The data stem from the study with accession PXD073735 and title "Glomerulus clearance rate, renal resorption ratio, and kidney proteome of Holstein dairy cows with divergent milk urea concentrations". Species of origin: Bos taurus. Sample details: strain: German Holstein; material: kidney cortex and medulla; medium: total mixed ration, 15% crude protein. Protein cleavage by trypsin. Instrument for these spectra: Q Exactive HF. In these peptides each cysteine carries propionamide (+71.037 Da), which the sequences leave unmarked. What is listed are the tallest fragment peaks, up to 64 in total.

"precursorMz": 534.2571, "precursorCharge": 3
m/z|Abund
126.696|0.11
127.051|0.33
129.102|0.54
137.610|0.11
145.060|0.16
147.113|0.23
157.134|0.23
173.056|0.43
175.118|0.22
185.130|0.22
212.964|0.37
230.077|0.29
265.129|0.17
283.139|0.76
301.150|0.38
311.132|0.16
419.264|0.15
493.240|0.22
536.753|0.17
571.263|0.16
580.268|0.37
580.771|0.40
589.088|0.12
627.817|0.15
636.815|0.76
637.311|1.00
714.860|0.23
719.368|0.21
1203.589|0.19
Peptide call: GDGVLSSHEGDQGSKK (confidence 0.99)
Mods: none
Formula: C64H105N21O27
Calculated monoisotopic mass: 1599.7489 Da
Bonds covered: 9 of 15
Measured neutral mass: 1599.749 Da
Order taken from the database: G1-D2, H8-E9, G10-Q12, G13-K15
Peak annotations:
mz,ion
637.311,y12^2 isotope
636.815,y12^2
129.102,y1-18
173.056,b2
580.771,y11^2 isotope
580.268,y11^2
230.077,b3
147.113,y1
714.860,y14^2
493.240,y9^2
719.368,y7
536.753,y10^2
571.263,y11-18^2
311.132,b4-18
145.060,a2
419.264,y4